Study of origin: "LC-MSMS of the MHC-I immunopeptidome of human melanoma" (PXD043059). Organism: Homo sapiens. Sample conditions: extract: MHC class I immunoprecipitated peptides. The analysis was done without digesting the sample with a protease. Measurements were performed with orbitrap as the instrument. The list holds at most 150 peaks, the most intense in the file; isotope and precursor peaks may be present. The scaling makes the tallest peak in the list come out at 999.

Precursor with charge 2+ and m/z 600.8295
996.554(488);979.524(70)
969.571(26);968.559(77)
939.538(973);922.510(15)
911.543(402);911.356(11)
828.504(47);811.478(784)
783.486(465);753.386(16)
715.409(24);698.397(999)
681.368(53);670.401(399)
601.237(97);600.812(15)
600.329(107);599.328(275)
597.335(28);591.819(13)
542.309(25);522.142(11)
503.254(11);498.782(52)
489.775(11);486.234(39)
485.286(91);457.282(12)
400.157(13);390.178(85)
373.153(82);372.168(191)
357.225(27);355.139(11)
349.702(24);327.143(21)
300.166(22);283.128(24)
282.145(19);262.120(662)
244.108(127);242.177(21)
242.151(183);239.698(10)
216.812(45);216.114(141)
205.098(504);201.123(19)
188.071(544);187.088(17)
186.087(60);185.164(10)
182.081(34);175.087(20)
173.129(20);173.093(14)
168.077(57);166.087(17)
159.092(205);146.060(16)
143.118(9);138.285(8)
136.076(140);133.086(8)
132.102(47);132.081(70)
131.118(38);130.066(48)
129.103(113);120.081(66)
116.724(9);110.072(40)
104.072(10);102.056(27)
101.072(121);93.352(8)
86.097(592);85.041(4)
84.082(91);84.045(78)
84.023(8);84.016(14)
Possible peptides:
  RTVQGGVLQGW (confidence 99%)
Modified residues: none | Mass error: +2.8 ppm | Bond coverage: 8 of 10 | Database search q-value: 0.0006 | Protein's organism: Homo sapiens | Order taken from the database: R1-V3
Explained peaks:
698.397: b7
939.538: b9
811.478: b8
262.120: y2
86.097: imm. L/I
205.098: y1
996.554: b10
783.486: a8
911.543: a9
670.401: a7
159.092: imm. W
372.168: y3-H2O
242.151: int. LQ
244.108: y2-H2O
101.072: imm. Q
485.286: b4
390.178: y3
373.153: y3-NH3
84.045: imm. Q-NH3
968.559: a10
979.524: b10-NH3
186.087: int. QG
681.368: b7-NH3
498.782: b10²⁺
486.234: y4-NH3
357.225: b3
542.309: b5
349.702: b7²⁺
300.166: b6²⁺
173.129: int. TV-CO
201.123: int. TV
187.088: y1-H2O
922.510: b9-NH3
591.819: prec-H2O²⁺
489.775: b10-H2O²⁺
503.254: y4